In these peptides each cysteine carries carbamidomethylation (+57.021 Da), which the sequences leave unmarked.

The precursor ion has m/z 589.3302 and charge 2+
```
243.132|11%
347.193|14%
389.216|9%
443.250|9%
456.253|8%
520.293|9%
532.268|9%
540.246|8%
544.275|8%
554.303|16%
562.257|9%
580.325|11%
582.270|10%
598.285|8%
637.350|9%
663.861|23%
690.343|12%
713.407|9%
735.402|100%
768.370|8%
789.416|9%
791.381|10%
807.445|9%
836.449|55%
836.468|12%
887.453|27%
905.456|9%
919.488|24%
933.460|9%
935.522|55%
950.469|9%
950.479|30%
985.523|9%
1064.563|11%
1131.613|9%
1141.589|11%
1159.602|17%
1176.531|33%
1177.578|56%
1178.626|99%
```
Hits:
1. LEVTPYKAEK [99%]
Molecular formula: C54H88N12O17; Matched intensity: 34%; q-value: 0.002; Order not fixed by the main ion series: P5-K7, A8-K10
Fragment annotation:
ion	m/z
y6	735.402
y7	836.449
y8	935.522
y3	347.193
b2	243.132
precursor-H2O²⁺	580.325
y9	1064.563
internal-PYK	389.216
b4	443.250

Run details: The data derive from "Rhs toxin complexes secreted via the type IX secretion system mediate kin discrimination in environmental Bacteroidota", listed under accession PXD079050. Species: Chryseobacterium nematophagum. Sample details: material: culture supernatant (secreted proteins); time: overnight culture; extract: TCA precipitation. Peptides were generated by digestion with trypsin. The instrument used was timsTOF HT.